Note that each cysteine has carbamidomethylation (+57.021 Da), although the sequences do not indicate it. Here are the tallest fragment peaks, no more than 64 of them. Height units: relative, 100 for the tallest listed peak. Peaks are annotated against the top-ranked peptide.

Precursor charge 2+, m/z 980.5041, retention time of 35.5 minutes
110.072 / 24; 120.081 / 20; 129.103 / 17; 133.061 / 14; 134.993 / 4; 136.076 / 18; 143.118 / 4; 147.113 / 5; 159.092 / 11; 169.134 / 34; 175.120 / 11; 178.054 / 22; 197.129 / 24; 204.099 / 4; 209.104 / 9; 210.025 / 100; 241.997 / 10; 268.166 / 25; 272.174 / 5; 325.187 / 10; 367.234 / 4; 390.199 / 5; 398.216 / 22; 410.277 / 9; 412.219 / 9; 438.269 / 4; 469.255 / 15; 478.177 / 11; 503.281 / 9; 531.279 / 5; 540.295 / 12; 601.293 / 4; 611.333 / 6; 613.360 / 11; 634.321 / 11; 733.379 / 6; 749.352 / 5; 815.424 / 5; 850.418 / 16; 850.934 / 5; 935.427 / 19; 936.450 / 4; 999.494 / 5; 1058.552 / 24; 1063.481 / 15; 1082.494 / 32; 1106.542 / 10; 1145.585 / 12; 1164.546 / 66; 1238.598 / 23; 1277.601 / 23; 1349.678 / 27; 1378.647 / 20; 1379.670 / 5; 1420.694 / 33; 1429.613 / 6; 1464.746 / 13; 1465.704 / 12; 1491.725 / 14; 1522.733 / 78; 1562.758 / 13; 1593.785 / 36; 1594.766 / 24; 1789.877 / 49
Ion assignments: 147.11 (y1 +K) | 390.20 (y4 +GGQ(+0.98)) | 503.28 (y5 +L) | 634.32 (y6 +M) | 733.38 (y7 +V) | 1058.55 (y10 +PLD) | 1145.59 (y11 +S) | 1349.68 (y13 +GF) | 1420.69 (y14 +A) | 1491.73 (y15 +A) | 1562.76 (y16 +A) | 850.42 (y17^2 +H) | 398.22 (b3 +FIH) | 469.26 (b4 +A) | 540.30 (b5 +A) | 611.33 (b6 +A) | 815.42 (b8 +GF) | 999.49 (b10 +SP) | 129.10 (y1-18) | 110.07 (imm H) | 120.08 (imm F)
Call: FIHAAAGFSPLDVMLGGQ(+0.98)K (0.95)
Elemental formula: C90H138N22O25S
Theoretical neutral mass: 1958.9924 Da
Precursor error: +0.6 ppm
Intensity explained: 27%
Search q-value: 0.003
Source protein: Cell wall anchor domain containing protein (ACA1_090200, L8GUW8)
Protein positions: 142-160
Organism: Acanthamoeba castellanii
Stretches of unproven order: F1-I2, G7-F8, L11-D12, G16-Q18

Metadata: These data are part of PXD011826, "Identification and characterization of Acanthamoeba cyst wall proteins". Sample from Acanthamoeba castellanii str. Neff. Experimental condition: strain: Neff; material: purified mature cyst walls. The digest was prepared with trypsin.